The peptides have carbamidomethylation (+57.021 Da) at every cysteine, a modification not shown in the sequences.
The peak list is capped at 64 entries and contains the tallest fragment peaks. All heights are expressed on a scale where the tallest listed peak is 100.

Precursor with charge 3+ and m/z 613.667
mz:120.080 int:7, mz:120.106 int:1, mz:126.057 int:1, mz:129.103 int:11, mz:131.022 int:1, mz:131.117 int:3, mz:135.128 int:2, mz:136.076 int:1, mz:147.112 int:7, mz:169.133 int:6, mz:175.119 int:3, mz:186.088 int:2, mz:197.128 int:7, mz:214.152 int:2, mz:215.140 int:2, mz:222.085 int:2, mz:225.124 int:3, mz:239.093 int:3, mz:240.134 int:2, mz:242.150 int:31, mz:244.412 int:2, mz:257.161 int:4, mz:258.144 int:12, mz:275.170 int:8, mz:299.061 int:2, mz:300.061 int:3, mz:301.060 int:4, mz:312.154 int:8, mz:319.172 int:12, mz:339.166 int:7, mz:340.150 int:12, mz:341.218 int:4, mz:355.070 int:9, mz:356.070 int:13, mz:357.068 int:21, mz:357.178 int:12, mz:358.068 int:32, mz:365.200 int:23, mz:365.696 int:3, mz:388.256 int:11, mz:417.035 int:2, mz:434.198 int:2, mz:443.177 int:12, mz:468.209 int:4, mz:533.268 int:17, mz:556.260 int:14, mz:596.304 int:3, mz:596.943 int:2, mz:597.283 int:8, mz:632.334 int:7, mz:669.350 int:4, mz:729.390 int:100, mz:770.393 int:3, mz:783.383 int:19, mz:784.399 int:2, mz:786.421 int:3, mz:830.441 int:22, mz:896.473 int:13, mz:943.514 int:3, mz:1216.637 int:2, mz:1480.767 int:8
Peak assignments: 169.133 is int. VP-CO; 175.119 is y_1; 197.128 is int. VP; 214.152 is a_2; 215.140 is int. LT; 225.124 is b_2-NH3; 242.150 is b_2; 319.172 is y_3; 341.218 is b_3; 365.200 is y_7^2+; 434.198 is y_4; 443.177 is int. PSEE; 533.268 is y_5; 556.260 is int. PSEEL; 632.334 is y_6; 669.350 is int. PSEELL; 729.390 is y_7; 783.383 is b_7; 830.441 is y_8; 896.473 is b_8; 943.514 is y_9; 1480.767 is y_14-H2O
Candidate sequences:
- IQVPSEELLTPVVDSGR	99%
Explained intensity: 57% | Observed mass: 1837.979 Da | Residues the ladder does not order: I1-Q2, P4-E7, S15-G16

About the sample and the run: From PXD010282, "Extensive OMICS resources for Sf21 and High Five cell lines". Organisms in this study: Spodoptera frugiperda and Trichoplusia ni. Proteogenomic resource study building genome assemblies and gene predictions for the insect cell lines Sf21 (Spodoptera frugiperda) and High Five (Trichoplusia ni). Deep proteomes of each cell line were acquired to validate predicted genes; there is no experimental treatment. Experimental condition: strain: High Five; material: cells; extract: tryptic peptides, high pH reversed-phase prefractionated; method: MaxQuant Andromeda peak list, HCD FTMS. Enzyme used for proteolysis: trypsin. Fragment m/z values are singly charged equivalents where a charge could be assigned, and as recorded otherwise.